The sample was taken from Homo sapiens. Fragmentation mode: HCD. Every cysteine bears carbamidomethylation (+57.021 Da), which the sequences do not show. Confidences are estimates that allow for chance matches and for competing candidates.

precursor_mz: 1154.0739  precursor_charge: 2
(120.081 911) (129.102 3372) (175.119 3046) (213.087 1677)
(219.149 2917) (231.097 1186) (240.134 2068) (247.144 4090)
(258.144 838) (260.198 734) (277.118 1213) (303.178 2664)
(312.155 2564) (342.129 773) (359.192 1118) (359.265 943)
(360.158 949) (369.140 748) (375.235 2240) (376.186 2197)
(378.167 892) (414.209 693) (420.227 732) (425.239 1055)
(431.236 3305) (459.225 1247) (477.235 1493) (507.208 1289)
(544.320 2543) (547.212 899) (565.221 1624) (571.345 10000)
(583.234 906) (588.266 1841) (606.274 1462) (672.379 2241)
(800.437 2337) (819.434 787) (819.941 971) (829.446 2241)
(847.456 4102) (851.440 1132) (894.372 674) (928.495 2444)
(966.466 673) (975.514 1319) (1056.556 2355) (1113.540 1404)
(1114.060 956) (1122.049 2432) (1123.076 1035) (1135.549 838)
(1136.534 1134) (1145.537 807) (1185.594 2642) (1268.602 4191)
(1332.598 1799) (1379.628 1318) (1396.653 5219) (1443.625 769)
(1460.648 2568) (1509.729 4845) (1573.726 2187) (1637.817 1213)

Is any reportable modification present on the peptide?
Yes, list oxidation on M9.

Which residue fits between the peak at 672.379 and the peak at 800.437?
A gap of 128.058 fits glutamine (Q), residue mass 128.059.

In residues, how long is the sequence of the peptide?
The peptide is 18 residues long.

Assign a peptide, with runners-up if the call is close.
VFETEKLQM(+15.99)EQQQQLQQR - high, 99%

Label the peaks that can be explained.
b7 = 847.456, b2 = 247.144, y3 = 431.236, y1 = 175.119, a2 = 219.149, y2 = 303.178, y9 = 1185.594, y4 = 544.320, y7 = 928.495, y8 = 1056.556, y6 = 800.437, y5 = 672.379, b7-H2O = 829.446, b3 = 376.186, internal EK-H2O = 240.134, b5-H2O = 588.266, internal ET-H2O = 213.087, b4 = 477.235, b5 = 606.274, b8 = 975.514, internal FETE = 507.208, b4-H2O = 459.225, internal FE = 277.118, internal ET = 231.097, y13^2+ = 851.440, internal TEK = 359.192, y13-CH4SO^2+ iso1 = 819.941, internal FET-H2O = 360.158, imm(F) = 120.081, internal FET = 378.167, internal EK = 258.144, y13-CH4SO^2+ = 819.434, y3-NH3 = 414.209

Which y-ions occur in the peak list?
y1, y2, y3, y4, y5, y6, y7, y8, y9 and y13.

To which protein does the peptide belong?
Mitochondrial import receptor subunit TOM22 homolog (TOMM22, Q9NS69), residues 100 to 117.

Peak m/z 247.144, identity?
What appears at m/z 247.144 is b2, namely the first 2 residues (VF), charge 1+.